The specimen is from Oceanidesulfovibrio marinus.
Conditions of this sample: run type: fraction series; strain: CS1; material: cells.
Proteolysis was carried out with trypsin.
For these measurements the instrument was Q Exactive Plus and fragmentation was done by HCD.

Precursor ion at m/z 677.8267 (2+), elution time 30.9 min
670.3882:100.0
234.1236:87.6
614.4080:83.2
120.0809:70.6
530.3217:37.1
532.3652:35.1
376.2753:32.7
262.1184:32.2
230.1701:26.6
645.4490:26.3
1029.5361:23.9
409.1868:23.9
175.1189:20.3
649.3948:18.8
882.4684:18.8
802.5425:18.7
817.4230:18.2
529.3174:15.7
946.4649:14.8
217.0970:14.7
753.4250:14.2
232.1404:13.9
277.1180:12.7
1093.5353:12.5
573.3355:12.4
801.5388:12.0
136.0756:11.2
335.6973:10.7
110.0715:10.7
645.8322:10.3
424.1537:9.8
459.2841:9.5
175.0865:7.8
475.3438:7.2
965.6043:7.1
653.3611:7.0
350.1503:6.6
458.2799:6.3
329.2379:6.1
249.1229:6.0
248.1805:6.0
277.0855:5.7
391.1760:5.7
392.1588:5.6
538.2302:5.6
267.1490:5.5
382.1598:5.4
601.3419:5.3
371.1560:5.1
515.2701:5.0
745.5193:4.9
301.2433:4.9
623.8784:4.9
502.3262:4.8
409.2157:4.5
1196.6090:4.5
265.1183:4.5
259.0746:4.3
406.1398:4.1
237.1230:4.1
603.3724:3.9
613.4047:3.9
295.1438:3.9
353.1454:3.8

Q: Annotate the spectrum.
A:
* 120.0809 = imm. F
* 175.1189 = y1+
* 234.1236 = a2+
* 249.1229 = int. FE-CO
* 259.0746 = int. EM[Oxidation]-H2O
* 262.1184 = b2+
* 267.1490 = int. FF-CO
* 277.0855 = int. EM[Oxidation]
* 277.1180 = int. FE
* 295.1438 = int. FF
* 335.6973 = y6++
* 391.1760 = b3-H2O+
* 392.1588 = b3-NH3+
* 406.1398 = int. FEM[Oxidation]-H2O
* 409.1868 = b3+
* 409.2157 = y7++
* 424.1537 = int. FEM[Oxidation]
* 538.2302 = b4+
* 573.3355 = y5+
* 653.3611 = y6-NH3+
* 670.3882 = y6+
* 753.4250 = y7-CH4SO+
* 817.4230 = y7+
* 882.4684 = y8-CH4SO+
* 946.4649 = y8+
* 1029.5361 = y9-CH4SO+
* 1093.5353 = y9+

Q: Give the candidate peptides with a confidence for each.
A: NFFEM[Oxidation]PPSTIR
How sure: confident
Close rivals: none found

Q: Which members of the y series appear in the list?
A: y1, y5, y6, y7, y8 and y9.

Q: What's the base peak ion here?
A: m/z: 670.3882 | Ion: y6+ | Description: the last 6 residues (PPSTIR), charge 1+

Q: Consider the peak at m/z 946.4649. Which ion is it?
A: You are looking at y8+ at m/z 946.4649, which corresponds to the last 8 residues (EMPPSTIR), charge 1+.

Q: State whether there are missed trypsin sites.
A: Zero missed sites.